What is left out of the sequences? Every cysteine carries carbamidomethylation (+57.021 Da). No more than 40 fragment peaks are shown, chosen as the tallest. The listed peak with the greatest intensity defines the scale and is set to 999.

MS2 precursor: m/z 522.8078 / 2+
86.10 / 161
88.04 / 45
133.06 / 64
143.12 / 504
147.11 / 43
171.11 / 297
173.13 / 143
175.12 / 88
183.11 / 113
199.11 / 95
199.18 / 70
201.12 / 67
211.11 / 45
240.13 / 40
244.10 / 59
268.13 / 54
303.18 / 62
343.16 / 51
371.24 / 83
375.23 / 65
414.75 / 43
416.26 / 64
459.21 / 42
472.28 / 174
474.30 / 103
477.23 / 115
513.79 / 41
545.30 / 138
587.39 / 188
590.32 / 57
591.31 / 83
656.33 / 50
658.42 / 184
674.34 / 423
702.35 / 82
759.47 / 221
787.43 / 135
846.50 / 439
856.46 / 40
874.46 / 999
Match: TPSTAIVLSR
Conf.: almost certain, 99%
Alternative assignments: none close
Modified residues: none
Chemical formula: C45H81N13O15
Monoisotopic mass: 1043.5975 Da
Precursor mass error: +3.4 ppm
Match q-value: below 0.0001
Protein's organism: Toxoplasma gondii
Order not fixed by the main ion series: L8-S9
Peak assignments: immonium L/I at 86.10, a2 at 171.11, y1 at 175.12, b2 at 199.11, b3-H2O at 268.13, y7-H2O^2+ at 371.24, y3 at 375.23, y8-H2O^2+ at 414.75, y9^2+ at 472.28, y4 at 474.30, y5 at 587.39, y6 at 658.42, y7 at 759.47, y8 at 846.50
Probably co-isolated: AVSLEEIQR (2+), giving y2 at 303.18, y3 at 416.26, y4 at 545.30, y5 at 674.34, y6 at 787.43, y7 at 874.46

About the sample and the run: The sample analysed here came from Toxoplasma gondii ME49. The sample: strain: ME49; extract: in-gel tryptic digest. Cleavage enzyme: trypsin. MS instrument: Orbitrap Eclipse.